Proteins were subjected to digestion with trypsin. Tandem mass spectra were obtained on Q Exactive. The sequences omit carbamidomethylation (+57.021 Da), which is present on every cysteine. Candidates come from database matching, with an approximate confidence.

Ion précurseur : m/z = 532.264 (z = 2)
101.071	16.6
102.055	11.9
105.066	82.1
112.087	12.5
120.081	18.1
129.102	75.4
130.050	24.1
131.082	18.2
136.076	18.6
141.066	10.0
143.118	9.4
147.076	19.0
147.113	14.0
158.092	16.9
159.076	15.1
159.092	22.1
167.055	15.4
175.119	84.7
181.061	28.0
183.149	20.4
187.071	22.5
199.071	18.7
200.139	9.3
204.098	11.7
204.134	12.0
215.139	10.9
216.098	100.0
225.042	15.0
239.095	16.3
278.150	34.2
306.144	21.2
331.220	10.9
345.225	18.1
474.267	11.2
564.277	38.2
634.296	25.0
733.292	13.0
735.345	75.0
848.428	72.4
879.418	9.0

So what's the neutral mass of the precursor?
The value is 1062.513 Da, the product of (m/z − 1.00728) and 2.

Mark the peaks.
y(1) +R 175.119
y(3) +GI 345.225
y(4) +E 474.267
y(5) +C 634.296
y(6) +T 735.345
y(7) +I 848.428
b(2) +SQ 216.098
y(1)-NH3 158.092
b(2)-NH3 199.071
Imm-Q 101.071
Imm-E 102.055
Imm-R-NH3 112.087

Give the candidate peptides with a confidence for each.
SQITCEGIR
Match probability: 99%

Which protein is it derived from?
Homoserine dehydrogenase (Synpcc7942_2090, Q31LE9), residues 231 to 239 (not unique: other genes encoding it, 2).

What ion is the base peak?
The signal at m/z 216.098 is annotated b(2): the first 2 residues (SQ), charge 1+.

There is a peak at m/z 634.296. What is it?
m/z 634.296 is assigned as y(5), that is, the last 5 residues (CEGIR), charge 1+.